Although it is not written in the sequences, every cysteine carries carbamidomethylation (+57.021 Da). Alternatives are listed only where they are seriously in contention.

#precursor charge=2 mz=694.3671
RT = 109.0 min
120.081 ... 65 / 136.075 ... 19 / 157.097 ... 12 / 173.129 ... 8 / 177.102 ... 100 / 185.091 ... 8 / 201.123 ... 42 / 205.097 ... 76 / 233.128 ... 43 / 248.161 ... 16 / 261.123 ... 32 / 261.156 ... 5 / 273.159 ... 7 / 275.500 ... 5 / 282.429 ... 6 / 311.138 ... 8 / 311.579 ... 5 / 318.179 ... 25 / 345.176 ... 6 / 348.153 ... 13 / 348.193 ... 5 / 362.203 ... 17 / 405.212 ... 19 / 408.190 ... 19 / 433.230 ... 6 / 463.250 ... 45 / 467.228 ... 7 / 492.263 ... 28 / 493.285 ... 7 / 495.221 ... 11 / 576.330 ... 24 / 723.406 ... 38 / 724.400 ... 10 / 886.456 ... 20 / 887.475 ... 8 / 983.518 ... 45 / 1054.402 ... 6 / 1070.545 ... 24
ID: GFISPYFITNTK
P(correct): 99%
Other contenders: none
PTMs: none
Formula: C67H98N14O18
Monoisotopic mass: 1386.7184 Da
Mass error: +0.9 ppm
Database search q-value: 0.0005
From protein: Chaperone ATPase (DASC09_038760, A0AAV5QPB2)
Location: 219-230
Measured neutral mass: 1386.720 Da
Fragment matches:
  248.161 y2
  362.203 y3
  463.250 y4
  576.330 y5
  723.406 y6
  886.456 y7
  983.518 y8
  492.263 y8^2+
  1070.545 y9
  205.097 b2
  318.179 b3
  405.212 b4
  345.176 y3-NH3
  177.102 a2
  157.097 internal-SP-CO
  173.129 internal-IS-CO
  185.091 internal-SP
  201.123 internal-IS
  233.128 internal-PY-CO
  261.123 internal-PY
  311.138 internal-YF
  348.153 internal-SPY
  348.193 internal-FIS
  408.190 internal-PYF
  495.221 internal-SPYF
  120.081 F immonium
  136.075 Y immonium

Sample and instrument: Protease: trypsin. Instrument: Q Exactive (fragmentation by HCD).